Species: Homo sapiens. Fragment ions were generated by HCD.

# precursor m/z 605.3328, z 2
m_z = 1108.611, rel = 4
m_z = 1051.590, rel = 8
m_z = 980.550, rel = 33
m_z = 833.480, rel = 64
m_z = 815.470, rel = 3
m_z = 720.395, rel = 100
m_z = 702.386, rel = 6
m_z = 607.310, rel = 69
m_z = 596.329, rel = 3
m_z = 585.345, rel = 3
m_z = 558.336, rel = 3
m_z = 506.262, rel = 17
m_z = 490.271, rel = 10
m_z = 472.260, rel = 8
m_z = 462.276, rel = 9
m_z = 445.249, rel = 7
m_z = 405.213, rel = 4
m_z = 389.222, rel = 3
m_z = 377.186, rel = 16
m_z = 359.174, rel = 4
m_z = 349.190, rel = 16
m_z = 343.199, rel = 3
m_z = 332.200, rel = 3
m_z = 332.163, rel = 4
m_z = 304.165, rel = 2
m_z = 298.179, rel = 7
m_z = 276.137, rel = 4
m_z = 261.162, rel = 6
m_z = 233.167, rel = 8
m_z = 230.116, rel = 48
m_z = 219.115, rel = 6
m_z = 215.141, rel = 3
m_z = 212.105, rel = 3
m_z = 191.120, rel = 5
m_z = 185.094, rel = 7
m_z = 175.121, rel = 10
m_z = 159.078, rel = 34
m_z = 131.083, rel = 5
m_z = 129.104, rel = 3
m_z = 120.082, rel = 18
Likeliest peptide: TGAFLLTTTER, 0.99
Mods: none | Elemental formula: C53H88N14O18 | Monoisotopic mass: 1208.6401 Da | Precursor mass error: +9.0 ppm | Precursor neutral mass: 1208.651 Da
Marked peaks:
y6 720.395
y5 607.310
y7 833.480
b3 230.116
b2 159.078
y8 980.550
Imm-F 120.082
y4 506.262
b4 377.186
a4 349.190
b5 490.271
y1 175.121
a5 462.276
y9 1051.590
FL-CO internal 233.167
b5-H2O 472.260
FL internal 261.162
y6-H2O 702.386
AF internal 219.115
a2 131.083
AF-CO internal 191.120
GAF internal 276.137
y3 405.213
b4-H2O 359.174
y10 1108.611
GAFL internal 389.222
y7-H2O 815.470
LT internal 215.141
b3-H2O 212.105
parent-H2O(2+) 596.329
AFL internal 332.200
b6-H2O 585.345
y2 304.165